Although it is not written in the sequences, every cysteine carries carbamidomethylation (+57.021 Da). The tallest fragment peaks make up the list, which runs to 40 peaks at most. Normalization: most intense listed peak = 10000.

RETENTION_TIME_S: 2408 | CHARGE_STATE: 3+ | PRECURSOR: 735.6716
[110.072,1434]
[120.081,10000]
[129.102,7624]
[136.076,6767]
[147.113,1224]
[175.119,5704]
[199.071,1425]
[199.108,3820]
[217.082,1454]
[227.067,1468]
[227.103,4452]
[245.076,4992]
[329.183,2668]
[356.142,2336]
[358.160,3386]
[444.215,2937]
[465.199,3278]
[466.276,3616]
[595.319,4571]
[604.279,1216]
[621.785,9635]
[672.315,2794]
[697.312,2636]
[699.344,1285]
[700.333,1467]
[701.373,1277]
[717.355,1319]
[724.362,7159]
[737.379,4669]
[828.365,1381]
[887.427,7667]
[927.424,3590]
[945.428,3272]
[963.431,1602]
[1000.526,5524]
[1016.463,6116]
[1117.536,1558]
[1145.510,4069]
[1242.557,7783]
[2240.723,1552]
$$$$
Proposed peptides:
#1 EDDGGKLFTPEEYEEYKR | 99%
Elemental formula: C97H141N23O36
Mass error: +0.9 ppm
Precursor neutral mass: 2203.993 Da
Order not fixed by the main ion series: E1-D2, D3-F8, Y16-K17
Annotated peaks: y1 = 175.119, y3 = 466.276, y4 = 595.319, y5 = 724.362, y6 = 887.427, y6 2+ = 444.215, y7 = 1016.463, y8 = 1145.510, y9 = 1242.557, y9 2+ = 621.785, y10 2+ = 672.315, b2 = 245.076, b9 = 963.431, b2-H2O = 227.067, b7-H2O = 697.312, b9-H2O = 945.428, a2 = 217.082, internal TP = 199.108, internal PE = 227.103, internal PEE = 356.142, imm. F = 120.081, imm. Y = 136.076

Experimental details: Sample organism: Homo sapiens. Fragmented by HCD.